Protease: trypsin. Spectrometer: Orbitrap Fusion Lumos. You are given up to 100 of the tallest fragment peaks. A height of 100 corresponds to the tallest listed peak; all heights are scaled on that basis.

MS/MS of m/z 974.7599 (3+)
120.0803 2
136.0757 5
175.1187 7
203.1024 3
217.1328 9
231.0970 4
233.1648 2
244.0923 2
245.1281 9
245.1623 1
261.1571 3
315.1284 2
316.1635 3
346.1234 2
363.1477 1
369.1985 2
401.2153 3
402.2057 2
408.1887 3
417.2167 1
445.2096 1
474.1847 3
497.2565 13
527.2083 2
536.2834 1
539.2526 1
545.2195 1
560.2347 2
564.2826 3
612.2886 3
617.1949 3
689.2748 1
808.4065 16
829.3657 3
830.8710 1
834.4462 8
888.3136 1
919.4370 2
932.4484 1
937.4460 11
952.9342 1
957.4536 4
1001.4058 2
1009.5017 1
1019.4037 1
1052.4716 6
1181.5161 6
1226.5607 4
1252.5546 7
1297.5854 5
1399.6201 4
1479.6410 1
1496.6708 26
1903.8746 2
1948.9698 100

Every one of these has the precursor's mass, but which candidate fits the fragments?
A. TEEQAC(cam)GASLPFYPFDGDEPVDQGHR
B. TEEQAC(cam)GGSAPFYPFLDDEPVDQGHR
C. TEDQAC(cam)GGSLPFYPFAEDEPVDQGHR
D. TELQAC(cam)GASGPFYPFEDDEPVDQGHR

C. Match counts for b and y ions: 8 for A, 8 for B, 16 for C and 9 for D.

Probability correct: 99%
Marked peaks:
- 1496.6708: y13
- 808.4065: y7
- 497.2565: y4
- 937.4460: y8
- 217.1328: PF-CO internal
- 245.1281: PF internal
- 1252.5546: y11
- 175.1187: y1
- 1052.4716: y9
- 1181.5161: y10
- 136.0757: imm. Y
- 1399.6201: y12
- 231.0970: b2
- 203.1024: a2
- 316.1635: PFA internal
- 474.1847: b4
- 408.1887: PFY internal
- 612.2886: y5
- 315.1284: DQA internal
- 369.1985: y3
- 244.0923: DQ internal
- 560.2347: PFAED internal
- 919.4370: y8-H2O
- 346.1234: b3
- 120.0803: imm. F
- 527.2083: b5-H2O
- 1001.4058: b10-H2O
- 1019.4037: b10
- 545.2195: b5
- 445.2096: PFAE internal
- 1479.6410: y13-NH3
- 689.2748: PFAEDE internal
- 888.3136: b9-H2O